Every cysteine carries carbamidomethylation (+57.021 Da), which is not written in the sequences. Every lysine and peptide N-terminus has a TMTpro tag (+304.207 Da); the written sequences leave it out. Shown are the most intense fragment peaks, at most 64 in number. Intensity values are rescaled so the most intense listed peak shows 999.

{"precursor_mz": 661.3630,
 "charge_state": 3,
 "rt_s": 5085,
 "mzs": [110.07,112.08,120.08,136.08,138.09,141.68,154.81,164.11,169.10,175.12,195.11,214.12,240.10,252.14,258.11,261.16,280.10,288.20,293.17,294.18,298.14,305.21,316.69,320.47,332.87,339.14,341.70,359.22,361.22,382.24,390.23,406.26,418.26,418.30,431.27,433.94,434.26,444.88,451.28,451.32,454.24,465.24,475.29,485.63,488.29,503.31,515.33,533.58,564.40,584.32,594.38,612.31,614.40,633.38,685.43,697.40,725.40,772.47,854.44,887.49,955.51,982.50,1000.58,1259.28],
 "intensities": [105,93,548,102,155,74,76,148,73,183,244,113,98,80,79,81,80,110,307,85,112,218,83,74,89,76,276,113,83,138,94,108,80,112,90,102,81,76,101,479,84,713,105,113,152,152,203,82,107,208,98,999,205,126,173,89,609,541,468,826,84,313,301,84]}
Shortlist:
#1 CFLEQIDSAVNIIR (secure)
Elemental formula: C81[13C]7H145N21[15N]2O26S
Calculated mass: 1981.0627 Da
Precursor error: +2.2 ppm
Share of listed intensity explained: 58%
Observed mass: 1981.067 Da
Order not fixed by the main ion series: N11-I12
Peak assignments: 612.31 [b2], 887.49 [y8], 465.24 [b1], 725.40 [b3], 120.08 [imm. F], 772.47 [y7], 854.44 [b4], 982.50 [b5], 1000.58 [y9], 305.21 [cleaved tag], 584.32 [a2], 614.40 [y5], 515.33 [y4], 175.12 [y1], 685.43 [y6], 214.12 [internal-VN], 288.20 [y2], 240.10 [internal-EQ-H2O], 697.40 [a3], 261.16 [internal-FL], 258.11 [internal-EQ]

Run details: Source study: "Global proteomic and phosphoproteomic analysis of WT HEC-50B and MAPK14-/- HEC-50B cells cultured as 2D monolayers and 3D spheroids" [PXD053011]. The sample derives from Homo sapiens. Recorded for this sample: strain: HEC-50B; material: cells; time: 12 days culture; extract: phosphopeptides (Fe-NTA enrichment); mixed conditions: wild type and MAPK14 knockout, 2D monolayer and 3D spheroid; fraction: 1. Proteolysis was carried out with trypsin. Tandem mass spectra were obtained on Orbitrap Exploris 480 by means of HCD fragmentation.